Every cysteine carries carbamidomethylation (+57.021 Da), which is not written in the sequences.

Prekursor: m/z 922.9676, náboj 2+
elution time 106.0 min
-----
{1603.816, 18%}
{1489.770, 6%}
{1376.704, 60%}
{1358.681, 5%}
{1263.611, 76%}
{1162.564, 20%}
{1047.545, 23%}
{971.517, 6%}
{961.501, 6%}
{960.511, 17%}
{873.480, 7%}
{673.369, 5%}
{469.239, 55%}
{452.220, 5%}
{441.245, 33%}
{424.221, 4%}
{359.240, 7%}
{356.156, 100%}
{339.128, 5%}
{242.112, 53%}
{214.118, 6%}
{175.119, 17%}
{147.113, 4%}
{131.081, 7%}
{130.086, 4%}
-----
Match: [+26.0157]-SQNIITDSSSLNAEAIR - 0.70
Peak identities: [(175.119, "y1"), (359.240, "y3"), (673.369, "y6"), (873.480, "y8"), (960.511, "y9"), (1047.545, "y10"), (1162.564, "y11"), (1263.611, "y12"), (1376.704, "y13"), (1489.770, "y14"), (1603.816, "y15"), (242.112, "b2"), (356.156, "b3"), (469.239, "b4"), (1358.681, "y13-H2O"), (339.128, "b3-NH3"), (452.220, "b4-NH3"), (214.118, "a2"), (441.245, "a4")]

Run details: The sample was sourced from Mus musculus. Experimental condition: material: whole brain lysate immunoprecipitate; treatment: anti-Gαo IP, GTPγS; dose: 100 µM nucleotide; extract: gel plug in-gel tryptic digest. Digestion: trypsin. Measurements were performed with Q Exactive Plus as the instrument.